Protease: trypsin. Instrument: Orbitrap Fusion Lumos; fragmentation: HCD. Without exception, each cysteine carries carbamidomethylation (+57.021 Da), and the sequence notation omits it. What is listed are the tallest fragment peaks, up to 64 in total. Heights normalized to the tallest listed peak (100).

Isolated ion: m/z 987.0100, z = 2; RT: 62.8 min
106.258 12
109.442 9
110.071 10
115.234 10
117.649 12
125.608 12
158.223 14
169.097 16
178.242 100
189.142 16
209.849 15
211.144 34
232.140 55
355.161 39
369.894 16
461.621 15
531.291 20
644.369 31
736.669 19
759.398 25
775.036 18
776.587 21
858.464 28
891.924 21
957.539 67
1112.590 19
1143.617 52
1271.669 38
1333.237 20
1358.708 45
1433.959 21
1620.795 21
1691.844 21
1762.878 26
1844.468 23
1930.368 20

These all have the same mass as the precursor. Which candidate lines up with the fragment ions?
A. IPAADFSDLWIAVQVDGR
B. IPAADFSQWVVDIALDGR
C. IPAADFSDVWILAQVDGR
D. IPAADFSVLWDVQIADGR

B, IPAADFSQWVVDIALDGR.

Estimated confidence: 99%
Interpreted peaks: 169.10 [int PA]; 211.14 [b2]; 232.14 [y2]; 355.16 [int PAAD]; 531.29 [y5]; 644.37 [y6]; 759.40 [y7]; 858.46 [y8]; 957.54 [y9]; 1143.62 [y10]; 1271.67 [y11]; 1358.71 [y12]; 1620.80 [y14]; 1691.84 [y15]; 1762.88 [y16]